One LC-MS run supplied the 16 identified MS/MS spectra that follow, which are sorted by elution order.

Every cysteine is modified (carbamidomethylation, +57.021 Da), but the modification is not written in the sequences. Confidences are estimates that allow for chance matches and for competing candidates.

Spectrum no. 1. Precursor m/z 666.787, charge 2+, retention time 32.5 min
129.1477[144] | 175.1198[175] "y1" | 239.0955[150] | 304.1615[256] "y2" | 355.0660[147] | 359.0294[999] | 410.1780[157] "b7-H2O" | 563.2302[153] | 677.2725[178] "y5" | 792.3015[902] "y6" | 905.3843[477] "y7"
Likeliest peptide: GAGGGGALDEEDER
Confidence in the match: very likely
Residues the ladder does not order: G1-A7, E10-D12

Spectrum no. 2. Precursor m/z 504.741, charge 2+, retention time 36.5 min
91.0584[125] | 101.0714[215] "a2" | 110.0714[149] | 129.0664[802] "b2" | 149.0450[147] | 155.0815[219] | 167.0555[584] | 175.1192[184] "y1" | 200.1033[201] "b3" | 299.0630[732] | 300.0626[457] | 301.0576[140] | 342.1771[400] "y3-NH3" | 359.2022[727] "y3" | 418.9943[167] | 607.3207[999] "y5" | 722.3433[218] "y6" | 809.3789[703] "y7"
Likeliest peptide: AGASDTFPSR
Confidence in the match: near certain
Residues the ladder does not order: A1-G2, T6-F7, P8-S9

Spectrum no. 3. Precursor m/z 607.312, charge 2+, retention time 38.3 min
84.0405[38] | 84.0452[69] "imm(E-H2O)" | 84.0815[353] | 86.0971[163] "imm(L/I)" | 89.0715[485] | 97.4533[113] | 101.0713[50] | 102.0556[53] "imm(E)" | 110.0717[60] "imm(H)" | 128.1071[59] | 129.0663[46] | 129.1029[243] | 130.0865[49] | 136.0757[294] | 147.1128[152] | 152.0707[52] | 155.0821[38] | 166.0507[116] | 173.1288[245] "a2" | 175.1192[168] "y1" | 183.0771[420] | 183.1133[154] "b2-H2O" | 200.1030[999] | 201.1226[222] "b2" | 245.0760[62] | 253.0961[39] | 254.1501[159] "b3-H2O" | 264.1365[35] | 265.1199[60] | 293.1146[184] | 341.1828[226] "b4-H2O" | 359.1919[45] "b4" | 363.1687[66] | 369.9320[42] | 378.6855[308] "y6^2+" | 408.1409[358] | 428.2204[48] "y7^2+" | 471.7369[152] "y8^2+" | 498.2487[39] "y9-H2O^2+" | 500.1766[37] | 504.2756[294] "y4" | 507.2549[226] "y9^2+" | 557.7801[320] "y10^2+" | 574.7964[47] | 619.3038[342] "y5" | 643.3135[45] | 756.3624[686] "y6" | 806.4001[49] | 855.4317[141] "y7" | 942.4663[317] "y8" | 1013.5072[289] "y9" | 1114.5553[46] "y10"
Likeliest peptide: VTASVHDSLER
Confidence in the match: near certain
Residues the ladder does not order: S8-E10

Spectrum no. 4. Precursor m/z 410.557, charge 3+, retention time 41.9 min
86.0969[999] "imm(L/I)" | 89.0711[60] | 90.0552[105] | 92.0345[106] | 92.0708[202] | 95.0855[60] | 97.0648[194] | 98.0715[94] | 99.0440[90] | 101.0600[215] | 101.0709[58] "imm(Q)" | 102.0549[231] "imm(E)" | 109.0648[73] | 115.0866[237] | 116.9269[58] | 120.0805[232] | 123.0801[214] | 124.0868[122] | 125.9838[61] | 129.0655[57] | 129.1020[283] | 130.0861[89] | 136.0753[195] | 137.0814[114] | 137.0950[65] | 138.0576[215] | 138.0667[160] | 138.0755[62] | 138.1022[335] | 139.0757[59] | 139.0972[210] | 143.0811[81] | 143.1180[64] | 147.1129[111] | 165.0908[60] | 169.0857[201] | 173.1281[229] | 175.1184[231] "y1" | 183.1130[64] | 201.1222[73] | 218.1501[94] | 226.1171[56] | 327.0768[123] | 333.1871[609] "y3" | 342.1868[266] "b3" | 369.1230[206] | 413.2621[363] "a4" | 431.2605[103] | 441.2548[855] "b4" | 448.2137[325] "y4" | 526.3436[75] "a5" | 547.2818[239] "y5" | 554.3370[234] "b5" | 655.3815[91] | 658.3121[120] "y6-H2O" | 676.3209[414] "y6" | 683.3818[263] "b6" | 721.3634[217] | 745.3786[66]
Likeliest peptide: RGQVLEVDGTR
Confidence in the match: near certain
Residues the ladder does not order: R1-Q3, G9-T10

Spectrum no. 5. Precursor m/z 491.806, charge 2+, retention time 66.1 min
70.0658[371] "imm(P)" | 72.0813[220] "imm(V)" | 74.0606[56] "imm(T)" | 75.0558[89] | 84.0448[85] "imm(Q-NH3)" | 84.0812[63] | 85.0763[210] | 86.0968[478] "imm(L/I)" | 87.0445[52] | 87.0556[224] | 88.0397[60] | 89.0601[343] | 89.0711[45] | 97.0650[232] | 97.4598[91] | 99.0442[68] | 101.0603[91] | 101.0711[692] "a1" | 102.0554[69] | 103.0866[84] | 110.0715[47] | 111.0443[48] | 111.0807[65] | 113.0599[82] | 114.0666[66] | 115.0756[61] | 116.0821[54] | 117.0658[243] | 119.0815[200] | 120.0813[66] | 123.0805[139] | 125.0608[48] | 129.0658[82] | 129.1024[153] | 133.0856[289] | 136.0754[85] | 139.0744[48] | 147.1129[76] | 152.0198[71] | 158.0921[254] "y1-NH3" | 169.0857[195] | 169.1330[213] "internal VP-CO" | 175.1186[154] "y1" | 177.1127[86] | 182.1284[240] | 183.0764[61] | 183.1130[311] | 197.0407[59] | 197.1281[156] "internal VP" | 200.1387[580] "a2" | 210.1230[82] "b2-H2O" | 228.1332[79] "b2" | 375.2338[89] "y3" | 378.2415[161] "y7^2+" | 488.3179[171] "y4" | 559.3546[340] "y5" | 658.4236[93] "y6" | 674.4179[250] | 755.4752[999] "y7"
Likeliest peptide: QVPVALVTR
Confidence in the match: near certain
Residues the ladder does not order: Q1-V2, V7-T8

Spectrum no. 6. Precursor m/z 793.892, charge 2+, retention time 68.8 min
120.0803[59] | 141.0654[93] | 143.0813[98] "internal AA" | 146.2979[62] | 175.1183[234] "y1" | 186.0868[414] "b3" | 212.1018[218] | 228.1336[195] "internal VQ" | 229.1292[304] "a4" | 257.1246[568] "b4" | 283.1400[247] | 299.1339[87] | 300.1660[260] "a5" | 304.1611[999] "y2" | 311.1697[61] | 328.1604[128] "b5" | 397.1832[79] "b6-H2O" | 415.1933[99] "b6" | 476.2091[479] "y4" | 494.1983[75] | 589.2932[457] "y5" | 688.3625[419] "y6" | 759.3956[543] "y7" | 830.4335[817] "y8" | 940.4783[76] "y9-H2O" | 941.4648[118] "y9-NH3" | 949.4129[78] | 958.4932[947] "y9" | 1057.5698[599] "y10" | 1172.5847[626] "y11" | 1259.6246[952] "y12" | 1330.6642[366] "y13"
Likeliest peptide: GGAAASDVQAAVIGDER
Confidence in the match: near certain
Residues the ladder does not order: G1-A3, G14-D15

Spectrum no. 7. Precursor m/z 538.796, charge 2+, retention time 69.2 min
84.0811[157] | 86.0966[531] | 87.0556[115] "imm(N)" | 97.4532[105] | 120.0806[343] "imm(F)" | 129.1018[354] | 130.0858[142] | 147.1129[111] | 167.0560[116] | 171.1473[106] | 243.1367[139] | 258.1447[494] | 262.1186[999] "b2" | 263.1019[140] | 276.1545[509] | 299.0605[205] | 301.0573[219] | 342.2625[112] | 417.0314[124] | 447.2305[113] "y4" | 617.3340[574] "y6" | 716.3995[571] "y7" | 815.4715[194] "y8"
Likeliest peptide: FNVVAVANSR
Confidence in the match: very likely
Residues the ladder does not order: F1-N2, A5-V6, A7-R10

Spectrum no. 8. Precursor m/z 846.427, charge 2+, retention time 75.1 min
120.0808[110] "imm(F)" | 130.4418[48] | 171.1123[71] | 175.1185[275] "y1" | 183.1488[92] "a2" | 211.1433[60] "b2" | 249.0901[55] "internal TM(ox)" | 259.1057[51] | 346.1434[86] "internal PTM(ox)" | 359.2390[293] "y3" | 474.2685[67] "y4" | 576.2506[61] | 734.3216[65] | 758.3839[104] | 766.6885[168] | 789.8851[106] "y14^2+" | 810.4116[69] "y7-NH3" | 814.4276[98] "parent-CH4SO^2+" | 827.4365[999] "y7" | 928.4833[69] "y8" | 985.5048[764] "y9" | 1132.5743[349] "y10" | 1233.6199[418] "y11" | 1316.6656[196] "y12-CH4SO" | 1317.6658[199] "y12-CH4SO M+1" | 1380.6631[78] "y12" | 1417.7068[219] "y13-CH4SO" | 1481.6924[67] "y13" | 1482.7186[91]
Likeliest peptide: IPTM(ox)TFGTPQQDALR
Confidence in the match: near certain
Residues the ladder does not order: P9-Q11, A13-L14

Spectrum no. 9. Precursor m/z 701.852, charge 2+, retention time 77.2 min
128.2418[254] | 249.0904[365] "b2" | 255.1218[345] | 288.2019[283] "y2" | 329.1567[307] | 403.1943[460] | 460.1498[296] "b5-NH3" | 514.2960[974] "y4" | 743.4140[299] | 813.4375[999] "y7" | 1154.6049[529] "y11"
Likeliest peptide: TM(ox)GGNLAEVPELR
Confidence in the match: very likely
Residues the ladder does not order: T1-M2, G3-L6, A7-V9, P10-E11, L12-R13

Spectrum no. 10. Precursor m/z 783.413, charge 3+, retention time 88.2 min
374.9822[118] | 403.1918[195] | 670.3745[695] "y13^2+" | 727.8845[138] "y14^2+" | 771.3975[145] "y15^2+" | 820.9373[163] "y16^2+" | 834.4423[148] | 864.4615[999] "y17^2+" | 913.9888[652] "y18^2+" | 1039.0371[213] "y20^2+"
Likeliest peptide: AVTSYVSVSDGALLDRPTAAAQR
Confidence in the match: very likely
Residues the ladder does not order: A1-T3, S4-Y5, G11-R23

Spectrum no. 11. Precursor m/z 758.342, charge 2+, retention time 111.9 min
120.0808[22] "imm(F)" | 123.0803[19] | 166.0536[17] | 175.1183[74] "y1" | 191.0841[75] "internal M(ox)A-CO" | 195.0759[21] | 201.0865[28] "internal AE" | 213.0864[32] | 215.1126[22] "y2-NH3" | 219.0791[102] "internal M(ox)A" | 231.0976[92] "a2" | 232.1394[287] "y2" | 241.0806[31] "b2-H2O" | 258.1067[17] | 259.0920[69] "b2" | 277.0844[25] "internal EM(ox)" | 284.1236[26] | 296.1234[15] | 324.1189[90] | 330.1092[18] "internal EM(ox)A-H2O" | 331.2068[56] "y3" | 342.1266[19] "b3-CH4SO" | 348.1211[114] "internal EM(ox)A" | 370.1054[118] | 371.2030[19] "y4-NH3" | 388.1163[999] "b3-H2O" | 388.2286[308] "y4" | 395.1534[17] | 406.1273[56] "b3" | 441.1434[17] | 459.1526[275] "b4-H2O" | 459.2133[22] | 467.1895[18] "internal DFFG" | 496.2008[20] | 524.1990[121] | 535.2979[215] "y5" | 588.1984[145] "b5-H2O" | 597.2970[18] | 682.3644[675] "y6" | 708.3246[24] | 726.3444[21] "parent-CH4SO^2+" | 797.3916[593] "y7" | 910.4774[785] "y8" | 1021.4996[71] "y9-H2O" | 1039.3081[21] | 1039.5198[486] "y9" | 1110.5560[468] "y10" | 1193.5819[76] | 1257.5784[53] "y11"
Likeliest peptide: EEM(ox)AELDFFGVGR
Confidence in the match: near certain
Residues the ladder does not order: none

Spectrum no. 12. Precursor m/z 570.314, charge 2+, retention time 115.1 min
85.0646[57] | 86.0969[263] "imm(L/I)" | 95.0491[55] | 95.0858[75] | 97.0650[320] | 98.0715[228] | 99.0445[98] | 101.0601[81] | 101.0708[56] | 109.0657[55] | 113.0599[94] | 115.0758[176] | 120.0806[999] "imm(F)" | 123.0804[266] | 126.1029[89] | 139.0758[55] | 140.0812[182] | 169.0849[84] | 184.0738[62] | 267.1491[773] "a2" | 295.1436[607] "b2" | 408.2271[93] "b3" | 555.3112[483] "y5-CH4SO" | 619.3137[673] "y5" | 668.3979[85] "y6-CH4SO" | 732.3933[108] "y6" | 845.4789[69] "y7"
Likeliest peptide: FFIIPDM(ox)LK
Confidence in the match: very likely
Residues the ladder does not order: P5-K9

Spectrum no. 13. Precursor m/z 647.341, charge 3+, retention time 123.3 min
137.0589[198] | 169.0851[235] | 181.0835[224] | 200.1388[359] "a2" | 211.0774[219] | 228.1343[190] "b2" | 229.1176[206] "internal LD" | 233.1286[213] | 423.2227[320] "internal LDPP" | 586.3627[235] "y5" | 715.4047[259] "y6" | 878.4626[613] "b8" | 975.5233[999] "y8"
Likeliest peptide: NLDPPLDLSPYEGIQLR
Confidence in the match: very likely
Residues the ladder does not order: N1-L2, D3-L8, P10-Y11, G13-R17

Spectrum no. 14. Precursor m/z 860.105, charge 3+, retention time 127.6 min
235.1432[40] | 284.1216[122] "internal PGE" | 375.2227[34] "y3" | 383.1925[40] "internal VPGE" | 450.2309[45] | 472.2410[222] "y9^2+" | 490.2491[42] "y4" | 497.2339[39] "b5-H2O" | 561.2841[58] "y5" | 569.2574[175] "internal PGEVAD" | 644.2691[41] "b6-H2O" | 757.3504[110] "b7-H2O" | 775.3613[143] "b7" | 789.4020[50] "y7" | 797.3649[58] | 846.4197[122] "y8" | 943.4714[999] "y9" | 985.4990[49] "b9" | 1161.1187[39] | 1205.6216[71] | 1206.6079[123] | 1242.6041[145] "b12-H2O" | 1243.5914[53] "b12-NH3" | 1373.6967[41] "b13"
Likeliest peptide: EGQSIM(ox)LPLTSSLYVPGEVADVEK
Confidence in the match: very likely
Residues the ladder does not order: E1-L7, P8-L9, T10-L13, Y14-V15, E18-V19, V22-K24

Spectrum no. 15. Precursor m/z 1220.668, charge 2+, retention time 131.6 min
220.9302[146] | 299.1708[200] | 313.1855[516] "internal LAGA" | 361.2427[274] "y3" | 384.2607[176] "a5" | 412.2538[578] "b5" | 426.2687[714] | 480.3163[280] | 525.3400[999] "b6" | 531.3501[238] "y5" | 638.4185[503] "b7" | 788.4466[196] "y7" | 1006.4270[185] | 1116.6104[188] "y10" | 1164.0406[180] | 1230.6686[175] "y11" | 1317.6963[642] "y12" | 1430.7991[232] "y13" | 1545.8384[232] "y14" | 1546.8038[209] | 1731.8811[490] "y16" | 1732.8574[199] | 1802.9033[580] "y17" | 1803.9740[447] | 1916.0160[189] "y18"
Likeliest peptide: VLAGALLADADLSNTNLQEAVLTK
Confidence in the match: near certain
Residues the ladder does not order: V1-A5, D9-A10, T15-L17, Q18-E19, A20-V21, L22-K24

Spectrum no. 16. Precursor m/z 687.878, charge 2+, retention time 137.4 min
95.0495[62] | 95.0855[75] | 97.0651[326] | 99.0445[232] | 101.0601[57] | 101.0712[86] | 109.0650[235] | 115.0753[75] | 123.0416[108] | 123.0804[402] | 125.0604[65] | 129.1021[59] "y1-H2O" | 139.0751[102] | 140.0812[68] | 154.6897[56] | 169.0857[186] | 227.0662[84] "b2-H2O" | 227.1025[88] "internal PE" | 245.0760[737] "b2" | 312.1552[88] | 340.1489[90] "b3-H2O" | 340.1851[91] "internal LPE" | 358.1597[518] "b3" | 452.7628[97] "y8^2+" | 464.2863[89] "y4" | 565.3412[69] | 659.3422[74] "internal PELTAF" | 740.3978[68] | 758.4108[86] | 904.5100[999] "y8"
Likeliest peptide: EDLLPELTAFVK
Confidence in the match: very likely
Residues the ladder does not order: E1-D2, P5-T8, A9-K12

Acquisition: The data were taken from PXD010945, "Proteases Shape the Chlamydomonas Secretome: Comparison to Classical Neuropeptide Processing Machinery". organism=Chlamydomonas reinhardtii. Digestion of the proteins employed trypsin. The peptides were measured on Orbitrap Fusion.